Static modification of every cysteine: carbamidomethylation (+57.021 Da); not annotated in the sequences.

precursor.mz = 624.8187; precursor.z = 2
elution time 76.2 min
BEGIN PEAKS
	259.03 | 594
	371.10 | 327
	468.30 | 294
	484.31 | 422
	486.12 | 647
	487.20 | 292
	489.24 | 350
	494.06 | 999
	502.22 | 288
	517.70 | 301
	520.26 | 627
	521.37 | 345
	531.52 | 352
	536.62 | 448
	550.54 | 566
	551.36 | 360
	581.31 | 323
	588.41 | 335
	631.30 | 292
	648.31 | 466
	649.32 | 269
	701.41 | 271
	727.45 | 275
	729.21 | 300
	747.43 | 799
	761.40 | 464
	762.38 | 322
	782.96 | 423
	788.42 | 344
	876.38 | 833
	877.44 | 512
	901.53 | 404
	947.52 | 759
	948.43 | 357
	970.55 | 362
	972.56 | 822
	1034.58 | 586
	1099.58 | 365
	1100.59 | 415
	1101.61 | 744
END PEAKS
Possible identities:
#1 DVSSIKASLAEE: confident
Mods: none
Chemical formula: C52H89N13O22
Monoisotopic mass: 1247.6245 Da
Precursor mass error: -1.3 ppm
Explained intensity: 33%
Bonds covered: 8 of 11
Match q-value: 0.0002
Protein: Sporulation-specific protein 15 (spo15, Q10411)
Observed mass: 1247.623 Da
Peak identities:
m/z 484.31: b5-H2O
m/z 502.22: b5
m/z 517.70: y10++
m/z 701.41: b7
m/z 747.43: y7
m/z 788.42: b8
m/z 901.53: b9
m/z 947.52: y9
m/z 948.43: y9 isotope
m/z 972.56: b10
m/z 1034.58: y10
m/z 1101.61: b11

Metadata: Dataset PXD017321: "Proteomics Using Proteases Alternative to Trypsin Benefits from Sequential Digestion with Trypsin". Sampled organism(s): Schizosaccharomyces pombe OY26. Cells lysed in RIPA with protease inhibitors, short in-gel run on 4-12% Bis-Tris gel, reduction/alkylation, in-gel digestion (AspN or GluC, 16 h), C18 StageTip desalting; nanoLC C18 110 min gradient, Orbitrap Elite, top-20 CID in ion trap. Experimental condition: strain: oy26; material: whole cell lysate; extract: in-gel digest with GluC. The digestion used Glu-C. Which instrument and fragmentation? LTQ Orbitrap Elite and CID. Low-resolution MS/MS; allow 0.5 m/z on fragment masses.